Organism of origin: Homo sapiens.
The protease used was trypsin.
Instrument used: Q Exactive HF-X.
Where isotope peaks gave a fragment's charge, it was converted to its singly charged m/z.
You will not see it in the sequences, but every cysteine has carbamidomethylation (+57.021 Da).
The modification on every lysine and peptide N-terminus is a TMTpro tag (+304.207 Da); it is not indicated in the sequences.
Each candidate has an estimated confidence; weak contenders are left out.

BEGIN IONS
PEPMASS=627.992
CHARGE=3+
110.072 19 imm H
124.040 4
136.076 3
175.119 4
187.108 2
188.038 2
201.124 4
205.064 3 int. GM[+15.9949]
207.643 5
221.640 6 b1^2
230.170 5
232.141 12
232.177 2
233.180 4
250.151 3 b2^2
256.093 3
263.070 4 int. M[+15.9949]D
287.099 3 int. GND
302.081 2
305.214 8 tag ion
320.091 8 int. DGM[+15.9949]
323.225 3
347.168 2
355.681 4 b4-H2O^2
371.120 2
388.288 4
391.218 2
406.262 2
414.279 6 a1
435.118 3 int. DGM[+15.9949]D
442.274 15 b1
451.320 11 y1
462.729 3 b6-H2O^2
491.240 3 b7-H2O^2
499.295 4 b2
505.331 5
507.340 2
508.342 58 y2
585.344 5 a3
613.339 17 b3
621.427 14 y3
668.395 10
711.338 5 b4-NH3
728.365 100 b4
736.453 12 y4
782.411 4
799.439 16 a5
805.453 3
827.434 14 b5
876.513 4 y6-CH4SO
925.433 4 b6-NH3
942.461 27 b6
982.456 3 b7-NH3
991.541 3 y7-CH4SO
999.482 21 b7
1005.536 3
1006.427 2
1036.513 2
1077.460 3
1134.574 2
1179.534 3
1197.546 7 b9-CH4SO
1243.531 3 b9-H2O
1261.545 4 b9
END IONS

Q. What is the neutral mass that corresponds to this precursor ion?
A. In daltons, 1880.954, from (m/z − 1.00728) × 3.

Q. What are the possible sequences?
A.
1. HGNDVDGM[+15.9949]DLGK	very strong, 99%